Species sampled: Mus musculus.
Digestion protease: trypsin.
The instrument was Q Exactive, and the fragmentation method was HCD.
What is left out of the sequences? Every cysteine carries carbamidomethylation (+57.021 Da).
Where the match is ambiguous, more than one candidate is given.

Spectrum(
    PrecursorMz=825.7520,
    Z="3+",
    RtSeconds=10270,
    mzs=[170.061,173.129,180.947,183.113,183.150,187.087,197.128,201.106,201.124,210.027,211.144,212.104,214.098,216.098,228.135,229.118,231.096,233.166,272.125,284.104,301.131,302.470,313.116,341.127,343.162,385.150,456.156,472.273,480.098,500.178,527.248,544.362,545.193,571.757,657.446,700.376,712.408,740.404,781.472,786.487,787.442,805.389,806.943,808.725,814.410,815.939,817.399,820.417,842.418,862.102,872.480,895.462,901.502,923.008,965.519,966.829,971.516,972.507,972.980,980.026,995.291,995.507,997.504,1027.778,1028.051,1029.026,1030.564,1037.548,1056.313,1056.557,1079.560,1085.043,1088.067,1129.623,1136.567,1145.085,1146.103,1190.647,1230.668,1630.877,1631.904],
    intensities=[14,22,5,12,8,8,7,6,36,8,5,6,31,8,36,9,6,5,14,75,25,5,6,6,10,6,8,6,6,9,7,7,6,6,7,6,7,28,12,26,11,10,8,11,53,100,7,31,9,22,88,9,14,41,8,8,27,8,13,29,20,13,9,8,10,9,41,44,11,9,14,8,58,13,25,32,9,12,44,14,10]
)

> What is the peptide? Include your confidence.
WNTDNTLGTEITVEDQ[+0.9840]LARGLK
Confidence in the match: confident

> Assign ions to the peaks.
544.362 (y5), 657.446 (y6), 786.487 (y7), 901.502 (y8), 1030.564 (y9), 1129.623 (y10), 1230.668 (y11), 1630.877 (y15), 815.939 (y15^2+), 872.480 (y16^2+), 923.008 (y17^2+), 980.026 (y18^2+), 1037.548 (y19^2+), 1088.067 (y20^2+), 1145.085 (y21^2+), 301.131 (b2), 806.943 (y15-H2O^2+), 971.516 (y18-NH3^2+), 1029.026 (y19-NH3^2+), 1079.560 (y20-NH3^2+), 1136.567 (y21-NH3^2+), 284.104 (b2-NH3), 385.150 (b3-NH3), 500.178 (b4-NH3), 173.129 (internal-TV-CO), 183.113 (internal-TV-H2O), 201.124 (internal-TV), 216.098 (internal-NT), 229.118 (internal-VE), 231.096 (internal-TE)

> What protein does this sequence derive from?
Non-selective voltage-gated ion channel VDAC1 (Vdac1, Q60932), residues 88 to 109.

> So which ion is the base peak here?
The peak at m/z 815.939 belongs to y15^2+, i.e. the last 15 residues (GTEITVEDQLARGLK), charge 2+.

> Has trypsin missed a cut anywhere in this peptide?
Number missed: 1, directly after R19.